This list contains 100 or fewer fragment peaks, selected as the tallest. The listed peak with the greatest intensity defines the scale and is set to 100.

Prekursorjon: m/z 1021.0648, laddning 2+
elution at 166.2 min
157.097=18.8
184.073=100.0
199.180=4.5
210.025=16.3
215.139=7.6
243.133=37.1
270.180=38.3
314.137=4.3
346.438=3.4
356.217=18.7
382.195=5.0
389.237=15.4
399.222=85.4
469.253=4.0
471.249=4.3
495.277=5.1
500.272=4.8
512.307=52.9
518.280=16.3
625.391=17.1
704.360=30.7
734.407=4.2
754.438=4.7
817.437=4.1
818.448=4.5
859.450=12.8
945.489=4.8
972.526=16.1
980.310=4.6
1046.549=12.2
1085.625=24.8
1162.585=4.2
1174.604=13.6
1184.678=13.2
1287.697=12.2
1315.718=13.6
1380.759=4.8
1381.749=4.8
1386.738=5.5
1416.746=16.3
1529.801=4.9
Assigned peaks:
389.237 → y3 +LEK
518.280 → y4 +E
704.360 → y5 +W
817.437 → y6 +I
945.489 → y7 +Q
1046.549 → y8 +T
1174.604 → y9 +Q
1287.697 → y10 +L
1416.746 → y11 +E
1529.801 → y12 +I
157.097 → b1 +(+43.01)-I
270.180 → b2 +L
399.222 → b3 +E
512.307 → b4 +I
625.391 → b5 +I
754.438 → b6 +E
500.272 → y4-H2O
215.139 → internal LE-CO
243.133 → internal LE
356.217 → internal LEI
What it could be:
1. (+43.01)-ILEIIELQTQIWELEK, 90%
Elemental formula: C94H153N21O29
Mass error: +0.4 ppm
Share of listed intensity explained: 62%
Bonds covered: 13 of 15
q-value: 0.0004
Source protein: Leucine-rich repeat-containing protein DDB_G0290503 isoform X1 (LOC106569441, A0ABM3CUI0)
Location: 220-235
Taxon: Salmo salar
Observed mass: 2040.115 Da

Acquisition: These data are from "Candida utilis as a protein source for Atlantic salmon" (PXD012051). Sample: Salmo salar. Experimental condition: material: blood plasma. The proteins had been digested by trypsin. The instrument used was Q Exactive.